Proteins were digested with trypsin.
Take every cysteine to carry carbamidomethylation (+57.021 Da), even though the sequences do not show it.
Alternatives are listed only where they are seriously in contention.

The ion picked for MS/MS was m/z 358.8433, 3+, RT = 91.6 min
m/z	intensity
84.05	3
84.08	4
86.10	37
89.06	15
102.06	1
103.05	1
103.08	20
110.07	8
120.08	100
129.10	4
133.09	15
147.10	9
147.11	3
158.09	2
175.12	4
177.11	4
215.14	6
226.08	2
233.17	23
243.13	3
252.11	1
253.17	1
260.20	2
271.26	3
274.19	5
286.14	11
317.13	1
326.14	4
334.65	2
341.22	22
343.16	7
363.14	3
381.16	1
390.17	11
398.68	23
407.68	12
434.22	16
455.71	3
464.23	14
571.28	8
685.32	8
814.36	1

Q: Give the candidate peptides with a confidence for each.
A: FIENHCVR
Posterior probability: 99%

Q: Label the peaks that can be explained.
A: y1 175.12, y2 274.19, y3 434.22, y4 571.28, y4²⁺ 286.14, y5 685.32, y5²⁺ 343.16, y6 814.36, y6²⁺ 407.68, y7²⁺ 464.23, y1-NH3 158.09, y5-NH3²⁺ 334.65, y6-H2O²⁺ 398.68, y7-NH3²⁺ 455.71, a2 233.17, int. IE-CO 215.14, int. IE 243.13, int. NH 252.11, immonium E-H2O 84.05, immonium L/I 86.10, immonium E 102.06, immonium H 110.07, immonium F 120.08

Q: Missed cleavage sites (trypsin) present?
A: None.

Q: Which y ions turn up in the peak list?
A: y1, y2, y3, y4, y5, y6 and y7.

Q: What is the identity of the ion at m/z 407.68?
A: The signal at m/z 407.68 corresponds to y6²⁺, namely the last 6 residues (ENHCVR), charge 2+.